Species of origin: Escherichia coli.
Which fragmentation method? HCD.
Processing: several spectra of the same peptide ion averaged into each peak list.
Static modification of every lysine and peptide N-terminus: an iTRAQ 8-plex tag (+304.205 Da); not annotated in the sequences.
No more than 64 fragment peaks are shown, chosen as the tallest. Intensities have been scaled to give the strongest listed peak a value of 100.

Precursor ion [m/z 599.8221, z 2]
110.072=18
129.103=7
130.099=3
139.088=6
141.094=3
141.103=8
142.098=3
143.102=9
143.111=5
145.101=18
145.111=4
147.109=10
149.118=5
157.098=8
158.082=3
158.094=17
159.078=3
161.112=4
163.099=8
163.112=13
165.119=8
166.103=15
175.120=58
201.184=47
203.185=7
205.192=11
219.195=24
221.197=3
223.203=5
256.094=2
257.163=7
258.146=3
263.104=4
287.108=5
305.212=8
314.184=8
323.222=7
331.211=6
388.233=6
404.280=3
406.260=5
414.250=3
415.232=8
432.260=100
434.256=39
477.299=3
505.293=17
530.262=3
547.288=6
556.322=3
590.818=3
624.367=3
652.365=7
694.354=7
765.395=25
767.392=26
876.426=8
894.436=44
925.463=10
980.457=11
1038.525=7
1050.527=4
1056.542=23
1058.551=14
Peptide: EAFDTGVR - very strong
Modified residues: only the fixed ones
Elemental formula: C45[13C]7H83N14[15N]O17
Matched intensity: 51%
Backbone bonds with an ion: 7 of 7
Species: Escherichia coli
Assigned peaks: {"129.103": "GV-CO internal", "157.098": "GV internal", "158.094": "y1-NH3", "159.078": "TG internal", "175.120": "y1", "257.163": "y2-NH3", "258.146": "TGV internal", "263.104": "FD internal", "305.212": "intact tag", "314.184": "y3-NH3", "331.211": "y3", "406.260": "a1", "414.250": "y4-H2O", "415.232": "y4-NH3", "432.260": "y4", "434.256": "b1", "477.299": "a2", "505.293": "b2", "530.262": "y5-NH3", "547.288": "y5", "590.818": "precursor-H2O(2+)", "624.367": "a3", "652.365": "b3", "694.354": "y6", "765.395": "y7", "767.392": "b4", "925.463": "b6"}